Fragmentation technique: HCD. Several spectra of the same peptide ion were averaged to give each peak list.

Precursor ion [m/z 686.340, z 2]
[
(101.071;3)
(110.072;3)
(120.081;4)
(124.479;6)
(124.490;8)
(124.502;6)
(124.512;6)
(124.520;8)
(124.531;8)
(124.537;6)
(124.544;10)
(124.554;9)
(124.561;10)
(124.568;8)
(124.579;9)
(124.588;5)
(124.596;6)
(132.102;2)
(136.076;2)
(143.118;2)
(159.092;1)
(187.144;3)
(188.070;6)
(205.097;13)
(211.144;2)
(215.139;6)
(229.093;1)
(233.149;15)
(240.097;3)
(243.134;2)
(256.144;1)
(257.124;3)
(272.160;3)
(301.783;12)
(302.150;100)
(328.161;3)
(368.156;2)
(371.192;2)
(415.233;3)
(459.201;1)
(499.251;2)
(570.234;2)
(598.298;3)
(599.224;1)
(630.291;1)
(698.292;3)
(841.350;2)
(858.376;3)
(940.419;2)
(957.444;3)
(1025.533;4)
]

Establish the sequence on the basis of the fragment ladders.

Given a precursor m/z of 686.340 and a charge of 2+, the neutral mass equals 1370.665 Da.

y ladder as read from the C-terminus, with water plus a proton (19.018) as the base:
y1 205.097: +186.079 = W
y2 302.150: +97.053 = P
y3 415.233: +113.083 = L/I
Last y -> MH+ (whole peptide): 956.44 = an unread stretch

Reading the b ions from the N-terminus, with a proton (1.007) as the start:
b2 243.134: +242.127 = perhaps E + L/I, or K + N (order unknown)
b3 371.192: +128.058 = Q
b4 499.251: +128.059 = Q
b5 630.291: +131.040 = M
b7 858.376: +228.085 = perhaps M + P, or N + N (order unknown)
b8 957.444: +99.068 = V
Last b -> MH+ - H2O (whole peptide): 396.22 = an unread stretch

Reading, N- to C-terminus: [242.127]QQM[228.085]VLPW (unresolved stretches are given as masses). L = Leu or Ile.

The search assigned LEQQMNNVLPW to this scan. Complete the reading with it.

The gap of 242.127 is LE, calculated 242.127.
The gap of 228.085 is NN, calculated 228.086.
Calculated mass 1370.665 Da; observed 1370.665 Da.

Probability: 0.99
Peaks accounted for:
ion	m/z
y2	302.150
y1	205.097
a2	215.139
y3	415.233
b8	957.444
immonium Q	101.071
int. QQ	257.124
b7	858.376
int. NNV	328.161
b2	243.134
b4	499.251
b3	371.192
b7-NH3	841.350
b8-NH3	940.419
int. LP	211.144
int. NN	229.093
b5	630.291
immonium W	159.092
int. MNNV	459.201